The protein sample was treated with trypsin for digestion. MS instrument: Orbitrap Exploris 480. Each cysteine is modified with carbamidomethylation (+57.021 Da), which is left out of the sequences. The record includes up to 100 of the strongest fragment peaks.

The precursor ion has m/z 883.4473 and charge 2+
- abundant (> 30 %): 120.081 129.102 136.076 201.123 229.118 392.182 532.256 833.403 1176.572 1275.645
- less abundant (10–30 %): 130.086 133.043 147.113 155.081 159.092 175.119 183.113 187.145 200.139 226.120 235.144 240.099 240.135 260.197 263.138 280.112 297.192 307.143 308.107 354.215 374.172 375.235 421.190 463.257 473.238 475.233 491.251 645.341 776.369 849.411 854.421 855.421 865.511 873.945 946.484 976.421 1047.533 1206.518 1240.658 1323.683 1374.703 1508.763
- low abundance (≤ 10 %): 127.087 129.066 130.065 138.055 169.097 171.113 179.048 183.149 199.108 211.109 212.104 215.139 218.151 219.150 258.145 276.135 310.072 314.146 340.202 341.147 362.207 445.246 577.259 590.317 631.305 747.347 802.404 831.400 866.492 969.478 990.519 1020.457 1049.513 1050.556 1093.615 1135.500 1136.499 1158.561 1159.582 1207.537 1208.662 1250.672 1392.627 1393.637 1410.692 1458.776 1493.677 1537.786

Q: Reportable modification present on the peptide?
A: No, none to report.

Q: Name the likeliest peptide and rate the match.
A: EVYVVETLGMIGPAKC, probability 0.99

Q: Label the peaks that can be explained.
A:
* 127.087 = int GP-CO
* 133.043 = Imm-C(cam)
* 136.076 = Imm-Y
* 155.081 = int GP
* 169.097 = int PA
* 171.113 = int LG
* 179.048 = y1
* 187.145 = int TL-CO
* 200.139 = int AK
* 201.123 = a2
* 211.109 = b2-H2O
* 215.139 = int TL
* 226.120 = int GPA
* 229.118 = b2
* 235.144 = int VY-CO
* 263.138 = int VY
* 297.192 = int PAK
* 307.143 = y2
* 354.215 = int GPAK
* 362.207 = int VYV
* 374.172 = b3-H2O
* 392.182 = b3
* 463.257 = a4
* 473.238 = b4-H2O
* 475.233 = y4
* 491.251 = b4
* 532.256 = y5
* 590.317 = b5
* 645.341 = y6
* 776.369 = y7
* 802.404 = b7-H2O
* 833.403 = y8
* 946.484 = y9
* 990.519 = b9
* 1047.533 = y10
* 1158.561 = y11-H2O
* 1176.572 = y11
* 1275.645 = y12
* 1374.703 = y13
* 1537.786 = y14

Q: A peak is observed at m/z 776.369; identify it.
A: It is y7 at m/z 776.369: the last 7 residues (MIGPAKC), charge 1+.

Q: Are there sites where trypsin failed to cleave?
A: 1: after K15.

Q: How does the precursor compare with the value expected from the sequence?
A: The mass error is +0.6 ppm, as the calculated m/z is 883.4468.